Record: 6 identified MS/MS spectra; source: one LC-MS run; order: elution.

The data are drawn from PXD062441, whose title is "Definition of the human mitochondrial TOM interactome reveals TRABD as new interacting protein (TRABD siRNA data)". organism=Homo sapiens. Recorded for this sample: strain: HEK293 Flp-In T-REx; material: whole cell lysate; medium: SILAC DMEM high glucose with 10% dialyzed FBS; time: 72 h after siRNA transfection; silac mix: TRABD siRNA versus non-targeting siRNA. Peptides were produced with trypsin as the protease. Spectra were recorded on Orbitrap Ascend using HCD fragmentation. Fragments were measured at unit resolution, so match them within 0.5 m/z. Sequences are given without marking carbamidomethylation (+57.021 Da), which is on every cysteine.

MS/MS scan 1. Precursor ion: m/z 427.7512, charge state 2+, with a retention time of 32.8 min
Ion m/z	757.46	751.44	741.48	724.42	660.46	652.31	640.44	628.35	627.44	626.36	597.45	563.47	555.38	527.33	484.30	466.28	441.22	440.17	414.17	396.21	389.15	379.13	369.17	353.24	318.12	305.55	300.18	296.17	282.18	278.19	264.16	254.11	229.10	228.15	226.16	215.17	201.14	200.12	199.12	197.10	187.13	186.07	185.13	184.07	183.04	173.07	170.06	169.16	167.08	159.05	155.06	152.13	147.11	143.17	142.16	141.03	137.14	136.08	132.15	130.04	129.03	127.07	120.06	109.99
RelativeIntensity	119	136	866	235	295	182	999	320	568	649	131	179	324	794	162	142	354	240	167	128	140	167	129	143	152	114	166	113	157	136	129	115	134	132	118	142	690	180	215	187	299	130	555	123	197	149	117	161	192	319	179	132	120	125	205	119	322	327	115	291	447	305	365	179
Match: LTILNDR[Label:13C(6)15N(4)], 99%
Ion assignments:
ion	m/z
y1	185.13
y2	300.18
y3	414.17
y4	527.33
y4++	264.16
y5	640.44
y6	741.48
b2	215.17
b4	441.22
b5	555.38
y2-H2O	282.18
y3-H2O	396.21
y6-NH3	724.42
b2-H2O	197.10
a2	187.13

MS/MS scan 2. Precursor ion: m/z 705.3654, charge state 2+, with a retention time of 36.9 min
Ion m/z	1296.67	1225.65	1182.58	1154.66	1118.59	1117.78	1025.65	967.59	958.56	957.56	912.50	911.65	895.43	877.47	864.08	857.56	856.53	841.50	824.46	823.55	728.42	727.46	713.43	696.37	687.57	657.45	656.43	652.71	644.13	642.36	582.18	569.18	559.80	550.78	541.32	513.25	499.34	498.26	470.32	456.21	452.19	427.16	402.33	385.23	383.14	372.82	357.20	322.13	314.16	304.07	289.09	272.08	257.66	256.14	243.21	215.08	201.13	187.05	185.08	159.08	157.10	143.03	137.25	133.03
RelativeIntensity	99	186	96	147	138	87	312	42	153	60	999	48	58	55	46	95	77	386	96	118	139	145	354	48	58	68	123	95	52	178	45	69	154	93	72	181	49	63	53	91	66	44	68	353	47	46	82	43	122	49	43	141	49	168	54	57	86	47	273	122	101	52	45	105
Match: IAAEIAQAEEQAR[Label:13C(6)15N(4)], 99%
Ion assignments:
ion	m/z
y4	513.25
y5	642.36
y6	713.43
y7	841.50
y8	912.50
y9	1025.65
y12	1296.67
b4	385.23
b5	498.26
y7-H2O	823.55
y8-NH3	895.43
a2	157.10
a5	470.32
a6	541.32
y1 or b2	185.08
y2 or b3	256.14
a4 or y6++	357.20
y10 or b11	1154.66
y11 or b12	1225.65

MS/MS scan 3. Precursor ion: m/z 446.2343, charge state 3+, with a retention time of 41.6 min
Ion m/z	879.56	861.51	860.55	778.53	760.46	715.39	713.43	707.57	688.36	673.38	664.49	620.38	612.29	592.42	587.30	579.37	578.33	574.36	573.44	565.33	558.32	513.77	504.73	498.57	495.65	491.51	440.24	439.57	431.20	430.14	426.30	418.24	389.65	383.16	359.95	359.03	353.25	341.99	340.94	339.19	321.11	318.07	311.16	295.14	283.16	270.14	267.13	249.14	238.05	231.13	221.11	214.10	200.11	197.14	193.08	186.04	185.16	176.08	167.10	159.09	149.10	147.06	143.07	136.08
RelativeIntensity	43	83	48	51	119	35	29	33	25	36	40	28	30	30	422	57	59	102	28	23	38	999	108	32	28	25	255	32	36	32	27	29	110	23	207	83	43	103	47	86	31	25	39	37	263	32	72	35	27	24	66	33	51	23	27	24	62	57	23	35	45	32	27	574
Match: YFFTSVSR[Label:13C(6)15N(4)]PGR[Label:13C(6)15N(4)], 99%
Ion assignments:
ion	m/z
y1	185.16
y3	339.19
y5	592.42
y7	778.53
y7++	389.65
y8	879.56
y9++	513.77
y10++	587.30
b2	311.16
y5-H2O	574.36
y7-H2O	760.46
y8-H2O	861.51
y9-H2O++	504.73
a2	283.16
y8++ or b3-H2O	440.24
imm Y	136.08

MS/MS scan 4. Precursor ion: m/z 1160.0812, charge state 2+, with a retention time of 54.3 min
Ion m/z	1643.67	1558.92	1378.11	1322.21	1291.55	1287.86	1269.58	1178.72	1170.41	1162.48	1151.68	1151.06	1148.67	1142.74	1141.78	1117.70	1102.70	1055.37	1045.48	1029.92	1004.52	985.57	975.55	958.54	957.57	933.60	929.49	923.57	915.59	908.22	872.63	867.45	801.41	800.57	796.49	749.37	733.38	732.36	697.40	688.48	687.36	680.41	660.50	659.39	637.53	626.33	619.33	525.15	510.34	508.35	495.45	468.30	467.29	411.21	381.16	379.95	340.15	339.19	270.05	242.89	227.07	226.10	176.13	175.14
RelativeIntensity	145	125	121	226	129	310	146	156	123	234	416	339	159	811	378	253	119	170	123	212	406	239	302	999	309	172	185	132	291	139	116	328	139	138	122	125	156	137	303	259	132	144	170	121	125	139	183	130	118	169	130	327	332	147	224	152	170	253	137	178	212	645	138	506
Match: QTIGNSCGTIGLIHAVANNQDK[Label:13C(6)15N(2)], 90%
Ion assignments:
ion	m/z
y5	626.33
y6	697.40
y7	796.49
y8	867.45
y9	1004.52
y10	1117.70
y12	1287.86
y15	1558.92
y3-NH3	381.16
y6-NH3	680.41
b8-NH3	801.41
a7	733.38
prec-H2O++	1151.06

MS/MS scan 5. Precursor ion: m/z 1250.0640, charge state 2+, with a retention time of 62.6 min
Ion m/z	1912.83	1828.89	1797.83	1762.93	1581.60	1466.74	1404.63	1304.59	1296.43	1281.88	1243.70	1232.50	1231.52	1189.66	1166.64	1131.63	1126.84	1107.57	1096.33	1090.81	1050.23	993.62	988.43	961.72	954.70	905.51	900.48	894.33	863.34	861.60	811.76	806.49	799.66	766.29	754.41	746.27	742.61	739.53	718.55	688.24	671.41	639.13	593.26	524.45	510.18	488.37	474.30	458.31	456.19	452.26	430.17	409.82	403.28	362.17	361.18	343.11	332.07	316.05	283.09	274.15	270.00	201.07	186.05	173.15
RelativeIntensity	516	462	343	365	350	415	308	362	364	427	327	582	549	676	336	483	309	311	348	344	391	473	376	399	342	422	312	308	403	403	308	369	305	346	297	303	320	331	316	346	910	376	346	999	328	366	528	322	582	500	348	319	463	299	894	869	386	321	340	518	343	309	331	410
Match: LCSLLDSEDYNTCEGAFGALQK[Label:13C(6)15N(2)], 99%
Ion assignments:
ion	m/z
y2	283.09
y5	524.45
y6	671.41
y7	742.61
y11	1189.66
y13	1466.74
y14	1581.60
y16	1797.83
y17	1912.83
b2	274.15
b3	361.18
b4	474.30
b16	1828.89
b8-H2O	900.48
b3 isotope	362.17

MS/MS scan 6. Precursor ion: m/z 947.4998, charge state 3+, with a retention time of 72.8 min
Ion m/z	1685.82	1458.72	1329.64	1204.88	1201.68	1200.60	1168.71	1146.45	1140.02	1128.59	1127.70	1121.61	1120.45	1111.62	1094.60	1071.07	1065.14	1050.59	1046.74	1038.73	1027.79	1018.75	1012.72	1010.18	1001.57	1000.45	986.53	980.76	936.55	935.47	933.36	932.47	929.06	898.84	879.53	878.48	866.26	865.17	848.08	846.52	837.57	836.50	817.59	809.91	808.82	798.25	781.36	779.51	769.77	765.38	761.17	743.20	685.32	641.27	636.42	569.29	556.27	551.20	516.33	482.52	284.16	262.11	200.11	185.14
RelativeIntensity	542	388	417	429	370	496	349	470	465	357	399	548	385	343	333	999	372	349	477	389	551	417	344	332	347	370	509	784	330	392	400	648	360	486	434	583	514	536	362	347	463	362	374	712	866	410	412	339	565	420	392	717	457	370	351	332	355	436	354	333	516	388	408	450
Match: TSIIATISPASLNLEETLSTLEYAHR[Label:13C(6)15N(4)], 90%
Ion assignments:
ion	m/z
y1	185.14
y4	556.27
y5	685.32
y8	986.53
y10	1200.60
y11	1329.64
y12	1458.72
y14	1685.82
y18++	1027.79
y19++	1071.07
y20++	1127.70
b3-H2O	284.16
y10 isotope	1201.68